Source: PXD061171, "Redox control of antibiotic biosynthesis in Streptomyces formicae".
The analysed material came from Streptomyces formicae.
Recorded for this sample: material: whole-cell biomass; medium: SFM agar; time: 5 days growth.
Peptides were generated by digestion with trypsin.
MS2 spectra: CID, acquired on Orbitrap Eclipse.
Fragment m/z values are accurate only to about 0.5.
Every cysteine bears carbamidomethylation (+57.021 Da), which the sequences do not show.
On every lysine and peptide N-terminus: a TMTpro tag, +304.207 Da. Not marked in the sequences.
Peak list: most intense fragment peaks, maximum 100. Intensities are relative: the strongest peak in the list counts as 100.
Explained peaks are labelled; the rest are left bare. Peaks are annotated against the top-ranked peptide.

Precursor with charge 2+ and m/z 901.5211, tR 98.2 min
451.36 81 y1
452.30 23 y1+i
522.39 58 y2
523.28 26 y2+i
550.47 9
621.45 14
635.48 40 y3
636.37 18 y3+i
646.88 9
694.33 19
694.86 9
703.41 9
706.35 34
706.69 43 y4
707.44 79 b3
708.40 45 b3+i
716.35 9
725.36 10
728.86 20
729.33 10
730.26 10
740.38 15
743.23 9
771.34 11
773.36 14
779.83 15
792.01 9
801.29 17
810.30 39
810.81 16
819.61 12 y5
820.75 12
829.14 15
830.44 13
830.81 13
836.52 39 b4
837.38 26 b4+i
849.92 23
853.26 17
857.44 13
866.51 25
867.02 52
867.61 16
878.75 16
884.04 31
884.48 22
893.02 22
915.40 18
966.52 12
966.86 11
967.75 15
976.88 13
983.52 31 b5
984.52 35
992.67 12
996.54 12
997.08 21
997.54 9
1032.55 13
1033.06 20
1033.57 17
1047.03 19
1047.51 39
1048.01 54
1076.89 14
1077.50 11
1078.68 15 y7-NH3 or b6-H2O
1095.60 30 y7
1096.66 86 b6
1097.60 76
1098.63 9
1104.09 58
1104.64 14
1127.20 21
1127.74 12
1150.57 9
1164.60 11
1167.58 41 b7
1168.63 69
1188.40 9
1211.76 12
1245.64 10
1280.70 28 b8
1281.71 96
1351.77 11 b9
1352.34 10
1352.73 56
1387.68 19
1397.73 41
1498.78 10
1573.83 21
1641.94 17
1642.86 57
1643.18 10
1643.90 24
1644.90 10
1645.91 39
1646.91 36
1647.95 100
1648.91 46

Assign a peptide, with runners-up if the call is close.
1. TWDEFIALAK [confident]

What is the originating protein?
Putative ABC transporter solute-binding protein (KY5_0887c, A0A291Q342), residues 166 to 175.

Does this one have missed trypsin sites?
Zero missed sites.

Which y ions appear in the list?
y1, y2, y3, y4, y5 and y7.

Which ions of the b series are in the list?
b3, b4, b5, b6, b7, b8 and b9.